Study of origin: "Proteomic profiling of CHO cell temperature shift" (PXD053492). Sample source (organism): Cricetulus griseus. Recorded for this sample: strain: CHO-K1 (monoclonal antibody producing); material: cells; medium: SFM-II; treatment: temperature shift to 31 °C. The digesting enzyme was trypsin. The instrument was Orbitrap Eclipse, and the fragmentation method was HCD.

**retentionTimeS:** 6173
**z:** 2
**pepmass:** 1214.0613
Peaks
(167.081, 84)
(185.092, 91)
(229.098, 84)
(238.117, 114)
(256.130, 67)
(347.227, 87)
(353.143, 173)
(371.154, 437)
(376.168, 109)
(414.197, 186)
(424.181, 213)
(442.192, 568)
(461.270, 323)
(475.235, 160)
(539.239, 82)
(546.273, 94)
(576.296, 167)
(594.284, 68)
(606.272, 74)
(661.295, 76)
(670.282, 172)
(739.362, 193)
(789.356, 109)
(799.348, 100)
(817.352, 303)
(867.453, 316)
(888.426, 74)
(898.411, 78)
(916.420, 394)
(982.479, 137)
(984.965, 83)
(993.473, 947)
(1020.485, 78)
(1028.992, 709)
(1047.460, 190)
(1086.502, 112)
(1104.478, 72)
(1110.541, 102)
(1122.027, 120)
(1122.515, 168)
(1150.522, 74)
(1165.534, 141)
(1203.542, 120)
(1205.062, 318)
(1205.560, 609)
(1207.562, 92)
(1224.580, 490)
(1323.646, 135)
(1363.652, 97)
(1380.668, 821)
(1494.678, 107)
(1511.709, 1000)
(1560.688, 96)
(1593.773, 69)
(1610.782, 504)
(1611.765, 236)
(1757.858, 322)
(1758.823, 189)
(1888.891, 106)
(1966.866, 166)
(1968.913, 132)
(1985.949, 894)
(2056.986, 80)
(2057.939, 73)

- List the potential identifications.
  PSADAPMFVMGVNQDKYDNSLK (99%)

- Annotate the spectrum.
  167.08 = b2-H2O; 185.09 = b2; 229.10 = PM internal; 238.12 = b3-H2O; 256.13 = b3; 347.23 = y3; 353.14 = b4-H2O; 371.15 = b4; 376.17 = PMF internal; 414.20 = a5; 424.18 = b5-H2O; 442.19 = b5; 461.27 = y4; 475.24 = PMFV internal; 539.24 = b6; 576.30 = y5; 606.27 = PMFVM internal; 670.28 = b7; 739.36 = y6; 789.36 = a8; 799.35 = b8-H2O; 817.35 = b8; 867.45 = y7; 888.43 = a9; 898.41 = b9-H2O; 916.42 = b9; 982.48 = y8; 984.97 = y17-NH3++; 993.47 = y17++; 1020.49 = y18-NH3++; 1028.99 = y18++; 1047.46 = b10; 1086.50 = y19++; 1104.48 = b11; 1110.54 = y9; 1122.03 = y20++; 1165.53 = y21++; 1203.54 = b12; 1205.06 = precursor-H2O++; 1205.56 = precursor-NH3++; 1207.56 = y10-NH3; 1224.58 = y10; 1323.65 = y11; 1363.65 = y12-NH3; 1380.67 = y12; 1494.68 = y13-NH3; 1511.71 = y13; 1560.69 = b15; 1610.78 = y14; 1757.86 = y15; 1888.89 = y16; 1966.87 = b18; 1968.91 = y17-NH3; 1985.95 = y17; 2056.99 = y18